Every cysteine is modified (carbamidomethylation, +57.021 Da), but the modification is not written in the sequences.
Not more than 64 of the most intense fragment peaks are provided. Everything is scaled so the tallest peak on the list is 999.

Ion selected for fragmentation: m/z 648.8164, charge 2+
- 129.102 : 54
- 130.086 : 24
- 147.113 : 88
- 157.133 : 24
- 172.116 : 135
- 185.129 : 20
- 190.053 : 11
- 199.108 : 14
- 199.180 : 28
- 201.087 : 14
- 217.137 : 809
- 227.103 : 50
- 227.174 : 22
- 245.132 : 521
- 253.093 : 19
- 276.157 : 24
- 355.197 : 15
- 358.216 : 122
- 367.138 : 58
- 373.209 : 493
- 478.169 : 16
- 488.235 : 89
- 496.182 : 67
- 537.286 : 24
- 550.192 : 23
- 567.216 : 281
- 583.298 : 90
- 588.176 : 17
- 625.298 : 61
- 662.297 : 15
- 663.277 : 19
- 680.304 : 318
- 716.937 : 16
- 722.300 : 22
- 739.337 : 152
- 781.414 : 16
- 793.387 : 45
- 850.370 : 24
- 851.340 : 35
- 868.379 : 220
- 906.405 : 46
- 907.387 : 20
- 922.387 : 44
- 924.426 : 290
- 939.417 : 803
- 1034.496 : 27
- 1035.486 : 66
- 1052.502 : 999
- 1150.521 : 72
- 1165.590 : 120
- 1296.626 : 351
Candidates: {"MLLAENHDPEK": "very strong"}
Modified residues: none
Calculated mass: 1295.6180 Da
Cleavages seen: 10 of 10
Protein match: Thioredoxin domain-containing protein 5 homolog (LOC113496860, A0A7E5VUL8)
Protein positions: 252-262
Taxon: Trichoplusia ni
Observed mass: 1295.618 Da
Order taken from the database: none
Fragment assignments: 147.113: y1, 276.157: y2, 373.209: y3, 488.235: y4, 625.298: y5, 739.337: y6, 868.379: y7, 939.417: y8, 1052.502: y9, 1165.590: y10, 583.298: y10++, 245.132: b2, 358.216: b3, 924.426: b8, 1150.521: b10, 129.102: y1-H2O, 130.086: y1-NH3, 355.197: y3-H2O, 850.370: y7-H2O, 922.387: y8-NH3, 1034.496: y9-H2O, 217.137: a2, 1296.626: parent, 157.133: LA-CO internal, 185.129: LA internal, 199.108: PE-CO internal, 199.180: LL-CO internal, 201.087: AE internal, 227.103: PE internal, 227.174: LL internal, 253.093: HD internal, 367.138: NHD internal, 496.182: ENHD internal

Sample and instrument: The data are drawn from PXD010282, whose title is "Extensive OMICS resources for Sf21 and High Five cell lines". Species in the dataset: Spodoptera frugiperda and Trichoplusia ni. Experimental condition: strain: High Five; material: cells; extract: tryptic peptides, high pH reversed-phase prefractionated; method: MaxQuant Andromeda peak list, HCD FTMS. Proteolysis was carried out with trypsin. Multiply charged fragments may be listed at their singly charged m/z, since the data were charge-deconvoluted.